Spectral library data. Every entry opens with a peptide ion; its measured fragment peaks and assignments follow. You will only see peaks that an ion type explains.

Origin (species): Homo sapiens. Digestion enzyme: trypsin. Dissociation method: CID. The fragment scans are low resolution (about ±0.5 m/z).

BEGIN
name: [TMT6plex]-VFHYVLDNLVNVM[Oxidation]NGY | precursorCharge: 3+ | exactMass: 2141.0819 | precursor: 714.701
mass	relative abundance (%)	Ion
353.1	10	y3
483.1	16	y4-NH3
500.1	31	y4
552.1	9	b7^2
599.1	12	y5
609.4	36	b8^2
613.2	4	b3
665.9	100	b9^2
695.1	12	y6-H2O
696.2	35	y6-NH3
697.3	9	y6-NH3 M+1
772.6	28	b11^2
812.3	11	y7
813.3	4	y7 M+1
822.0	82	b12^2
895.5	51	b13^2
952.4	12	b14^2
981.0	11	b15^2
END
Assignment confidence: 99%

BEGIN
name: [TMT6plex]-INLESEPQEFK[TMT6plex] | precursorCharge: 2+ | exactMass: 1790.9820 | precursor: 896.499
mass	relative abundance (%)	Ion
315.3	6	a1
343.2	11	b1
376.2	17	y1
457.3	18	b2
523.3	28	y2
542.3	11	a3
570.3	17	b3
634.3	6	y3-H2O
652.2	9	y3
671.3	10	a4
699.3	41	b4
700.5	8	b4 M+1
780.4	4	y4
786.3	18	b5
787.4	8	b5 M+1
877.4	100	y5
887.7	58	precursor-H2O^2
915.4	52	b6
916.3	9	b6 M+1
1093.6	33	y7
1094.7	6	y7 M+1
1140.6	7	b8
1222.6	17	y8
1223.8	5	y8 M+1
1269.6	13	b9
1270.5	4	b9 M+1
1335.6	7	y9
1336.6	4	y9 M+1
1416.8	9	b10
1417.9	6	b10 M+1
1449.8	21	y10
1450.7	7	y10 M+1
END
Assignment confidence: 99%

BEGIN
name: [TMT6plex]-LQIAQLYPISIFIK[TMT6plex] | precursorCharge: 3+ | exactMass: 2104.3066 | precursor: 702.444
mass	relative abundance (%)	Ion
376.3	83	y1
377.3	12	y1 M+1
454.1	5	b2-NH3
475.2	17	y6^2
489.3	68	y2
490.4	25	y2 M+1
524.0	37	y7^2
530.7	35	b7^2
578.7	9	b8^2
584.2	7	b3
618.3	4	y3-H2O
635.3	8	b9^2
636.3	100	y3
637.3	48	y3 M+1
679.4	8	b10^2
749.4	9	y4
783.3	9	b5
800.1	8	b12-H2O^2
809.4	72	b12^2
836.4	8	y5
896.3	11	b6
1046.5	15	y7
1059.5	39	b7
END
Assignment confidence: 99%

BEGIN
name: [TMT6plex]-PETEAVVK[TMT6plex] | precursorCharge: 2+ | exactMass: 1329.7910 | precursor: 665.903
mass	relative abundance (%)	Ion
376.2	100	y1
377.2	10	y1 M+1
428.3	20	a2
456.2	76	b2
475.3	97	y2
529.3	15	a3
557.4	31	b3
574.3	38	y3
645.4	97	y4
656.8	81	precursor-H2O^2
686.3	58	b4
756.3	6	y5-H2O
757.3	48	b5
758.3	9	b5 M+1
774.3	26	y5
828.4	7	a6
856.3	80	b6
857.3	25	b6 M+1
875.6	84	y6
955.5	69	b7
956.4	14	b7 M+1
1004.4	8	y7
END
Assignment confidence: 99%

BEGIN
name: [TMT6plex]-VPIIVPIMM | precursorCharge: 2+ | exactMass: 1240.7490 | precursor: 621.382
mass	relative abundance (%)	Ion
281.1	9	y2
491.1	95	y4
492.0	11	y4 M+1
539.2	6	b3
590.3	7	y5
612.4	18	precursor-H2O^2
652.3	8	b4
751.4	100	b5
752.4	15	b5 M+1
961.6	17	b7
962.7	3	b7 M+1
END
Assignment confidence: 99%